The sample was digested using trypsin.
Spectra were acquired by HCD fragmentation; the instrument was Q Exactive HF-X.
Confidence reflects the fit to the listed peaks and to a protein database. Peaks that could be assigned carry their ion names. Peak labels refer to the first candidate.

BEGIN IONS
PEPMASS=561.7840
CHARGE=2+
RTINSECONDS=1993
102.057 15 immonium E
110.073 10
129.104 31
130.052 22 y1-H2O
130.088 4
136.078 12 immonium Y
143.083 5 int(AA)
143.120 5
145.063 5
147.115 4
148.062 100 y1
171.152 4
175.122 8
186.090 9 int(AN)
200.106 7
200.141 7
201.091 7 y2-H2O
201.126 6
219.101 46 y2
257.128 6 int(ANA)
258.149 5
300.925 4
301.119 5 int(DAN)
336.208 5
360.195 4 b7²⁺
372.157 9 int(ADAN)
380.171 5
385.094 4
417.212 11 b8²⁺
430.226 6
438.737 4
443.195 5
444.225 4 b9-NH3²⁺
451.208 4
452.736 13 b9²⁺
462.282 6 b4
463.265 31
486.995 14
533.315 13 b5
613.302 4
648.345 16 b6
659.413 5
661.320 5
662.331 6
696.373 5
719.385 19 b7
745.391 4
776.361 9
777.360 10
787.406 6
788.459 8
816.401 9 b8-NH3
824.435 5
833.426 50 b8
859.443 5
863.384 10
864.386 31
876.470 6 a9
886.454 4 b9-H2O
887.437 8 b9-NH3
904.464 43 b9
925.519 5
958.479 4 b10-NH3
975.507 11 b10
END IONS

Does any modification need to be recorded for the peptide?
Nope.

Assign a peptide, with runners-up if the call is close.
KYGLADANAAE, probability 99%

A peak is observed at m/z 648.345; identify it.
m/z 648.345 is b6: the first 6 residues (KYGLAD), charge 1+.

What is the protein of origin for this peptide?
Large ribosomal subunit protein bL31B (rpmE2, A0A2R7ZVL2, Carnobacterium divergens), residues 77 to 87.

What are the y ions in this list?
y1 and y2.